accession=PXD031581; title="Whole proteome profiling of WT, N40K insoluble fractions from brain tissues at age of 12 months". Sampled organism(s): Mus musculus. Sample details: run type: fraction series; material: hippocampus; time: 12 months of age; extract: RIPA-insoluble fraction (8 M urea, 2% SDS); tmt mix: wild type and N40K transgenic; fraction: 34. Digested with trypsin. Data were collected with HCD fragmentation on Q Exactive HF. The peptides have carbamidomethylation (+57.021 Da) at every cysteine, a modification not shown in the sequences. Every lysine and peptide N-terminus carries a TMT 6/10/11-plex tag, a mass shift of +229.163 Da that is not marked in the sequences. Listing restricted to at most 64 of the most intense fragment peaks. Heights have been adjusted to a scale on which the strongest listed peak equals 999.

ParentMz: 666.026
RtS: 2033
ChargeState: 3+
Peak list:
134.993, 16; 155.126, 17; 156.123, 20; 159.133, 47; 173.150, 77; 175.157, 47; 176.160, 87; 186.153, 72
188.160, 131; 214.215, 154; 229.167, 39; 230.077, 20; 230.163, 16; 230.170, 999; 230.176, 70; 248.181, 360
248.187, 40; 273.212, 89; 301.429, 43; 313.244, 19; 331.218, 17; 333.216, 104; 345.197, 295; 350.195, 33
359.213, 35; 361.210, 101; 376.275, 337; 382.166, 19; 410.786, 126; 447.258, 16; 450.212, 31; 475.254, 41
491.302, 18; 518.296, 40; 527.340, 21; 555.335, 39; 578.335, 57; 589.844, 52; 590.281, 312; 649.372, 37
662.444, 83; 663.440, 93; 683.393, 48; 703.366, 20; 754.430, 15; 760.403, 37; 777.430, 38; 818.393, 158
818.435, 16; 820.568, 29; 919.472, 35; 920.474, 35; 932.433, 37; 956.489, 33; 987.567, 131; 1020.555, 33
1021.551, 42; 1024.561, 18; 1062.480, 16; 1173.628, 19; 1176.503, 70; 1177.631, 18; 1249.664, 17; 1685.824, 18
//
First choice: MNDLDNEDSKK (99%)
Chemical formula: C75[13C]12H145N18[15N]3O29S
Monoisotopic mass: 1995.0551 Da
Matched intensity: 47%
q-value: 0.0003
From protein: Unconventional myosin-IXa (Myo9a, Q8C170)
Protein positions: 1878-1888
Order taken from the database: E7-D8, S9-K10
Fragment annotation: y1 376.275; y3 820.568; y3^2 410.786; y6^2 589.844; y10^2 818.435; b1 361.210; b2 475.254; b3 590.281; b4 703.366; b5 818.393; b6 932.433; b8 1176.503; a1 333.216; a2 447.258; intact tag 230.170
Probable co-eluting peptide: DPLQASDK [z=2] - y2 491.302; b3 555.335; y3 578.335; y4 649.372; b4 683.393; b5 754.430; y5 777.430; b7 956.489; y7 987.567